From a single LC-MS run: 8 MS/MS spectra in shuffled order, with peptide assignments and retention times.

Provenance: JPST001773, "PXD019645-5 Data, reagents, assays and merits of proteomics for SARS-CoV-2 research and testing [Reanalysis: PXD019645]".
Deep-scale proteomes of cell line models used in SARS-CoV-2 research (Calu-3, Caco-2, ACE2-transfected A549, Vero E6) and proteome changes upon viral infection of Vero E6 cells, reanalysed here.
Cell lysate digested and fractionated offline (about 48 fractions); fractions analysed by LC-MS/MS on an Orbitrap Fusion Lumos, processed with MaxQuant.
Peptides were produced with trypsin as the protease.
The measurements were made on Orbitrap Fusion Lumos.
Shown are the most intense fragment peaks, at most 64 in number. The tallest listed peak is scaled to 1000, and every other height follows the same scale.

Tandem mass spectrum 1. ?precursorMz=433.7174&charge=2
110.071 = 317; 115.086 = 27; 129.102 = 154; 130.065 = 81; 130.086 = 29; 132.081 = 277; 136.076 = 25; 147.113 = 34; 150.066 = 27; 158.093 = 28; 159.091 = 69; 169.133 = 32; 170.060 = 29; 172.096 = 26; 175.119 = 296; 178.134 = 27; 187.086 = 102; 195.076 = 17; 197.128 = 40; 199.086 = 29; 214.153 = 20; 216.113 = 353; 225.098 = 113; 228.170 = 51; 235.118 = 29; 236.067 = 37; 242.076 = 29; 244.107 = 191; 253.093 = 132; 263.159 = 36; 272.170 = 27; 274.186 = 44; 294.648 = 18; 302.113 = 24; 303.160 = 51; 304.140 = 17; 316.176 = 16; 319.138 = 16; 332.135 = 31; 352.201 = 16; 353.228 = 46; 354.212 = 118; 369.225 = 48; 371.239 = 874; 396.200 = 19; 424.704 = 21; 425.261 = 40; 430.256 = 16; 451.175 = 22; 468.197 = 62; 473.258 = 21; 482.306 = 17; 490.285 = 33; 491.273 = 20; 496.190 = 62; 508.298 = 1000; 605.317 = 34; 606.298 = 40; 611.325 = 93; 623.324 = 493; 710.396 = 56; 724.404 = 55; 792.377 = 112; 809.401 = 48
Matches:
* GWDHPVR, probability 99%
Explained peaks: imm. H = 110.071, y1-NH3 = 158.093, imm. W = 159.091, int(PV-CO) = 169.133, y1 = 175.119, int(PV) = 197.128, a2 = 216.113, int(DH-CO) = 225.098, int(HP) = 235.118, b2 = 244.107, int(DH) = 253.093, y2 = 274.186, int(WD) = 302.113, y5-H2O^2 = 303.160, y3-H2O = 353.228, y3-NH3 = 354.212, y3 = 371.239, y6-H2O^2 = 396.200, a4 = 468.197, y4-H2O = 490.285, y4-NH3 = 491.273, b4 = 496.190, y4 = 508.298, y5-H2O = 605.317, y5-NH3 = 606.298, y5 = 623.324, y6-NH3 = 792.377, y6 = 809.401
tR = 3.7 min

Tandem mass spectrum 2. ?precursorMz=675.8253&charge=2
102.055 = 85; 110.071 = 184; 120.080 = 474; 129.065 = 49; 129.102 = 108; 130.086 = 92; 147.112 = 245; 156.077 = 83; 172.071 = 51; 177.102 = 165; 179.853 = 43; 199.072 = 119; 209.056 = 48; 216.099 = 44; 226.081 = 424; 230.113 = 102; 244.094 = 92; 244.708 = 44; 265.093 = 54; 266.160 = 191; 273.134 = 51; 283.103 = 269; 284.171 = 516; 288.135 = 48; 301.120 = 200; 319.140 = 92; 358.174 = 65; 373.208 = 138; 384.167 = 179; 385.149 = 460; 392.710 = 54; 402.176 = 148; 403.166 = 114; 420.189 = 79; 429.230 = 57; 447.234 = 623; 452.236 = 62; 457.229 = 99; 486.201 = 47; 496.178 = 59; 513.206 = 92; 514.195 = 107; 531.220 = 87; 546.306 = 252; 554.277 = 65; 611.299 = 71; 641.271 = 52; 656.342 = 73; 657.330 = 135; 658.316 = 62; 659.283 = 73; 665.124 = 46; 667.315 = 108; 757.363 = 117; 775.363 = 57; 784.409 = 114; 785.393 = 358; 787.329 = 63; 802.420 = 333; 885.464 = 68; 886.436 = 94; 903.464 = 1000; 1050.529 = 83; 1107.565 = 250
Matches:
* ENGFTQQVYHK, probability 99%
Explained peaks: a1 = 102.055, imm. H = 110.071, imm. F = 120.080, y1-H2O = 129.102, y1-NH3 = 130.086, y1 = 147.112, int(NG) = 172.071, a2 = 216.099, b2-H2O = 226.081, int(TQ) = 230.113, b2 = 244.094, y2-H2O = 266.160, b3-H2O = 283.103, y2 = 284.171, int(NGF) = 319.140, int(NGFT) = 420.189, y3 = 447.234, y7^2 = 452.236, b5-H2O = 531.220, y4 = 546.306, y9^2 = 554.277, y10^2 = 611.299, y5-NH3 = 657.330, b6-H2O = 659.283, precursor-NH3^2 = 667.315, y6-NH3 = 785.393, b7-H2O = 787.329, y6 = 802.420, y7-H2O = 885.464, y7-NH3 = 886.436, y7 = 903.464, y8 = 1050.529, y9 = 1107.565
tR = 5.0 min

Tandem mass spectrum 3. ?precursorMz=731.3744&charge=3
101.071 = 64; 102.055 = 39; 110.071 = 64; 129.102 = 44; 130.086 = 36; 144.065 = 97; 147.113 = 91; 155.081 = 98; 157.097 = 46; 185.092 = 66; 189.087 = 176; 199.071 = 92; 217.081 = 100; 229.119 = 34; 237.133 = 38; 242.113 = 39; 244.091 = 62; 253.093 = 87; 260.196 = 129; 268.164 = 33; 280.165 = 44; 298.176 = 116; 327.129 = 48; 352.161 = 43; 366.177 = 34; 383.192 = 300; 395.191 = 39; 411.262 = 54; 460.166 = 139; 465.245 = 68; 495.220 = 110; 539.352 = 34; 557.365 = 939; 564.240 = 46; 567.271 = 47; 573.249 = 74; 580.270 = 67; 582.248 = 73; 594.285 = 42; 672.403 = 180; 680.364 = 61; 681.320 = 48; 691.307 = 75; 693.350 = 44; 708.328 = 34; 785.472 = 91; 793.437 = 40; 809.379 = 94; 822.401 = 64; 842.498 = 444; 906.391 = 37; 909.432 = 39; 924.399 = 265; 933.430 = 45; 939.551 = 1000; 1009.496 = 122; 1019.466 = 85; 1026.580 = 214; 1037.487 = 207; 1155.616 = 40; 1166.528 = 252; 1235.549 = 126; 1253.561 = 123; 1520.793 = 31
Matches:
* DTQDIVHDLESPGIDPSIIK, probability 99%
Explained peaks: imm. Q = 101.071, imm. E = 102.055, imm. H = 110.071, y1-H2O = 129.102, y1-NH3 = 130.086, y1 = 147.113, int(PG) = 155.081, int(SP-CO) = 157.097, int(SP) = 185.092, a2 = 189.087, b2-H2O = 199.071, b2 = 217.081, int(DI) = 229.119, int(VH) = 237.133, int(SPG) = 242.113, int(QD) = 244.091, int(HD) = 253.093, y2 = 260.196, int(PGI) = 268.164, int(PSI-H2O) = 280.165, int(PSI) = 298.176, b3-H2O = 327.129, int(VHD) = 352.161, int(HDL) = 366.177, int(PGID) = 383.192, int(PSII) = 411.262, b4 = 460.166, int(DIVH) = 465.245, int(HDLE) = 495.220, y5-H2O = 539.352, y5 = 557.365, b5 = 573.249, y7 = 785.472, b7 = 809.379, y8 = 842.498, b8-H2O = 906.391, b8 = 924.399, y9 = 939.551, a9 = 1009.496, y10 = 1026.580, b9 = 1037.487, y11 = 1155.616, b10 = 1166.528, b11-H2O = 1235.549, b11 = 1253.561, y14 = 1520.793
tR = 14.5 min

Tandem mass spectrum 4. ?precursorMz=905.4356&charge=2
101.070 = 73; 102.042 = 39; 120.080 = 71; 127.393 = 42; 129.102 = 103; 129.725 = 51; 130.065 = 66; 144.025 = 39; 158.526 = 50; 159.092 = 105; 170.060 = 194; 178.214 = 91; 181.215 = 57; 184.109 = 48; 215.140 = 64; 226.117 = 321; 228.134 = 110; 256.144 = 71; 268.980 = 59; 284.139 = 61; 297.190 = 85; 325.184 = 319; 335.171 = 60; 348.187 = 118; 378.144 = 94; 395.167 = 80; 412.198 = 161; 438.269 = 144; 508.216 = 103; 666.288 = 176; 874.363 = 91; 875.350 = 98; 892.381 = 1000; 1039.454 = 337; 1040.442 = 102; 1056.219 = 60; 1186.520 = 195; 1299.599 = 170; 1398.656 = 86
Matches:
* WPQVLFFPEGTC(+57.02)SNK, probability 99%
Explained peaks: imm. Q = 101.070, imm. F = 120.080, y1-H2O = 129.102, imm. W = 159.092, int(PQ) = 226.117, int(QV) = 228.134, a2 = 256.144, b2 = 284.139, int(PQV) = 325.184, y3 = 348.187, b3-NH3 = 395.167, b3 = 412.198, int(PQVL) = 438.269, y4 = 508.216, y6 = 666.288, y8-H2O = 874.363, y8-NH3 = 875.350, y8 = 892.381, y9 = 1039.454, y10 = 1186.520, y11 = 1299.599, y12 = 1398.656
tR = 14.8 min

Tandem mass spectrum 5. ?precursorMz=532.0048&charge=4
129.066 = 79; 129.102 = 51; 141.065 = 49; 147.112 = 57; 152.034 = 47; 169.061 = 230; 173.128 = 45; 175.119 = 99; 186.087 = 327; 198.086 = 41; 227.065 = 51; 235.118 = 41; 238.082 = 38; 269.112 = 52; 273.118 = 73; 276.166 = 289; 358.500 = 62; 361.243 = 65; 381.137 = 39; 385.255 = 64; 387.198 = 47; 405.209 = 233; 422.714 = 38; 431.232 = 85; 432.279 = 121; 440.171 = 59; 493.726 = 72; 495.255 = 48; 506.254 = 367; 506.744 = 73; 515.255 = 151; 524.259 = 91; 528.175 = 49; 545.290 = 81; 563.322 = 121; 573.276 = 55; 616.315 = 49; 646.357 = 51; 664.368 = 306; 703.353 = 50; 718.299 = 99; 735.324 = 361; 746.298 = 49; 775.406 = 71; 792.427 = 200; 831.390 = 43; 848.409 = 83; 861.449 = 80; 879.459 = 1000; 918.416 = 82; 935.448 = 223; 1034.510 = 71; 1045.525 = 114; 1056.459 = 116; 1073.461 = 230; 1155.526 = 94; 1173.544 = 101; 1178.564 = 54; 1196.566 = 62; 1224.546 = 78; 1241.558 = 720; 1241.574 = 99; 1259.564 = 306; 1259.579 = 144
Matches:
* QDGPM(+15.99)PKPHSVSLNDTETR, probability 99%
Explained peaks: y1 = 175.119, b2-NH3 = 227.065, a3 = 273.118, y2 = 276.166, b4-NH3 = 381.137, y3-H2O = 387.198, y3 = 405.209, b9-H2O^2 = 493.726, y13^3 = 495.255, y4 = 506.254, b5-NH3 = 528.175, y6-NH3 = 718.299, y6 = 735.324, y7-NH3 = 831.390, y7 = 848.409, y8-NH3 = 918.416, y8 = 935.448, y9 = 1034.510, b11-NH3 = 1173.544, y11-NH3 = 1241.574, b12-H2O = 1259.579
Looks chimeric with: GQSQTMATLK (2+), giving y1 = 147.112, b2 = 186.087, y3 = 361.243, y4 = 432.279, y5 = 563.322, y6 = 664.368, y7 = 792.427, y8 = 879.459
tR = 4.6 min

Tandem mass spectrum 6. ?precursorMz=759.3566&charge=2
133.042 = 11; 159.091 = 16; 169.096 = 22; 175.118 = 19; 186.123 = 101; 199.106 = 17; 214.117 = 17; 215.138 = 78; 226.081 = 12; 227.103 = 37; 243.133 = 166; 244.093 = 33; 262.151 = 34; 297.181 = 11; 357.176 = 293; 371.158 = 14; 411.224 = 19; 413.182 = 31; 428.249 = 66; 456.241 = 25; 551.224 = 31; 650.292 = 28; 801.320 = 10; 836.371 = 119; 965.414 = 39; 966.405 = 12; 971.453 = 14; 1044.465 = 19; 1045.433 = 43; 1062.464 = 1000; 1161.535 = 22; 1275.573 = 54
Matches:
* LENVPEWVC(+57.02)ESR, probability 99%
Explained peaks: imm. C(cam) = 133.042, imm. W = 159.091, y1 = 175.118, int(NV-CO) = 186.123, int(PE-CO) = 199.106, int(NV) = 214.117, a2 = 215.138, int(EN-H2O) = 226.081, int(PE) = 227.103, b2 = 243.133, int(EN) = 244.093, y2 = 262.151, b3 = 357.176, int(PEW) = 413.182, a4 = 428.249, b4 = 456.241, y4 = 551.224, y5 = 650.292, int(PEWVC(+57.02)E) = 801.320, y6 = 836.371, y7 = 965.414, y8-H2O = 1044.465, y8-NH3 = 1045.433, y8 = 1062.464, y9 = 1161.535, y10 = 1275.573
tR = 10.5 min

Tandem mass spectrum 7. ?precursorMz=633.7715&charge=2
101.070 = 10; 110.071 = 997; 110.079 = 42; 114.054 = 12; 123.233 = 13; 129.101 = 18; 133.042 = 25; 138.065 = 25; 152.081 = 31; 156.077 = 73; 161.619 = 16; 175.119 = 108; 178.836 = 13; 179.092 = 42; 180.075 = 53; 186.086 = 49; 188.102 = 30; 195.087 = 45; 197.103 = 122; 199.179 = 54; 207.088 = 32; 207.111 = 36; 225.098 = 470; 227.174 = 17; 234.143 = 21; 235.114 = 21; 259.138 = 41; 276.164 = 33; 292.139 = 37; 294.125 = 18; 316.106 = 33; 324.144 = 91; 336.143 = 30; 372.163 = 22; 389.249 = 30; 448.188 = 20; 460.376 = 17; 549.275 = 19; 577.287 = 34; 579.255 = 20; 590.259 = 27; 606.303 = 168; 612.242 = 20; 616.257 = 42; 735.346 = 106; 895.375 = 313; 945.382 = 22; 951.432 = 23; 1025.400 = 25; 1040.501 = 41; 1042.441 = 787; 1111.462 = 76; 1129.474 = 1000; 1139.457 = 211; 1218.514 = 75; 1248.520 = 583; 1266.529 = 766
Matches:
* HSFC(+57.02)EGC(+57.02)ITR, probability 99%
Explained peaks: imm. H = 110.071, imm. C(cam) = 133.042, y1 = 175.119, a2 = 197.103, b2-H2O = 207.088, b2 = 225.098, y2-NH3 = 259.138, y2 = 276.164, b3 = 372.163, y3 = 389.249, y7^2 = 448.188, y4 = 549.275, y5 = 606.303, y6 = 735.346, y7 = 895.375, y8-NH3 = 1025.400, y8 = 1042.441, y9-H2O = 1111.462, y9 = 1129.474, precursor = 1266.529
tR = 4.6 min

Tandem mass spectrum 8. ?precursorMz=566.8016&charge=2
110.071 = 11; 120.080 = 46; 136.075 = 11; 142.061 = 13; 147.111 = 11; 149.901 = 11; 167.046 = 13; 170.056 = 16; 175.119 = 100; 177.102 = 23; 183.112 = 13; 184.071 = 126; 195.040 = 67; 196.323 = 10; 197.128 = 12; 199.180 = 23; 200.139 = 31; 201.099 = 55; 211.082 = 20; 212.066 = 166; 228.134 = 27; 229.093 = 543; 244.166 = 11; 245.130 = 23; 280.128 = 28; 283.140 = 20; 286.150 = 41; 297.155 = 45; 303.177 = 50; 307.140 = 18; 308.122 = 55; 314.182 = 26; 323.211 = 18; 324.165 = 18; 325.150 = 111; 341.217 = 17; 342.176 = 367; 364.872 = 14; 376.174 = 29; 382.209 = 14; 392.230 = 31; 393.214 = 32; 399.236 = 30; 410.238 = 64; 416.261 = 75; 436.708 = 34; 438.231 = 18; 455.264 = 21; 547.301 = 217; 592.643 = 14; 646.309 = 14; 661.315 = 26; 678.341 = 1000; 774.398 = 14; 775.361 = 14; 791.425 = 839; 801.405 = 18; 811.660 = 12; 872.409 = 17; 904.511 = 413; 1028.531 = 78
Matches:
* NNLIMMLQR, probability 99%
Explained peaks: y1 = 175.119, int(NL-CO) = 200.139, a2 = 201.099, b2-H2O = 211.082, b2-NH3 = 212.066, int(NL) = 228.134, b2 = 229.093, int(IM) = 245.130, y2-NH3 = 286.150, y2 = 303.177, a3 = 314.182, b3-H2O = 324.165, b3-NH3 = 325.150, int(NLI) = 341.217, b3 = 342.176, int(IMM) = 376.174, y3-NH3 = 399.236, y3 = 416.261, b4-NH3 = 438.231, b4 = 455.264, y4 = 547.301, y5-NH3 = 661.315, y5 = 678.341, y6-NH3 = 774.398, y6 = 791.425, y7 = 904.511
tR = 11.9 min